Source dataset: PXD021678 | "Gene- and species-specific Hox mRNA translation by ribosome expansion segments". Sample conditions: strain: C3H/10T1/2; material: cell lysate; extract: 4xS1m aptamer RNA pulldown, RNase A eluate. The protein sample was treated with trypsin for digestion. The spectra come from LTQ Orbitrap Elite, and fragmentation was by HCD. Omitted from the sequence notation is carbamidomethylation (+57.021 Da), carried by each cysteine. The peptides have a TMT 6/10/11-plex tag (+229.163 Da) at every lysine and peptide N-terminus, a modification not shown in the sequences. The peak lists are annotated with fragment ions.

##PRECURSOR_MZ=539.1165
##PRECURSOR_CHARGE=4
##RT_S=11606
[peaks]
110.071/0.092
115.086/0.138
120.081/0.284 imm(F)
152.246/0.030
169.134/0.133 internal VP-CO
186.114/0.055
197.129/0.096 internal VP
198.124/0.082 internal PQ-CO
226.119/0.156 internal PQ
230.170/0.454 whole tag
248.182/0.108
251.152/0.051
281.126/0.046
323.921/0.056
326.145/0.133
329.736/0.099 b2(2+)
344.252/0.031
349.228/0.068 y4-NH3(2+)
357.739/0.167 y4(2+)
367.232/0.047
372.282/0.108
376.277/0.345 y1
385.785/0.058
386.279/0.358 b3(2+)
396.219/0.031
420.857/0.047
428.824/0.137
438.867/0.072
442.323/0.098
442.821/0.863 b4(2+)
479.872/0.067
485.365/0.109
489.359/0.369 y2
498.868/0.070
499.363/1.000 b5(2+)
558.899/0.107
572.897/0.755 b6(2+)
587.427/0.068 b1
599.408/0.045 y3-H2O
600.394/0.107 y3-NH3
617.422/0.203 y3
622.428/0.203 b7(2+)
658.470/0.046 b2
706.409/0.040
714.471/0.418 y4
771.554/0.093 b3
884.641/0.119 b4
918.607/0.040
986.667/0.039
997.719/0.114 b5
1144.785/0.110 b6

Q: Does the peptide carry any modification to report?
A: No, none to report.

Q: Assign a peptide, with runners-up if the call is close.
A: KAIIIFVPVPQLK
Certainty: 99%

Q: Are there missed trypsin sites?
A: 1 found, after K1.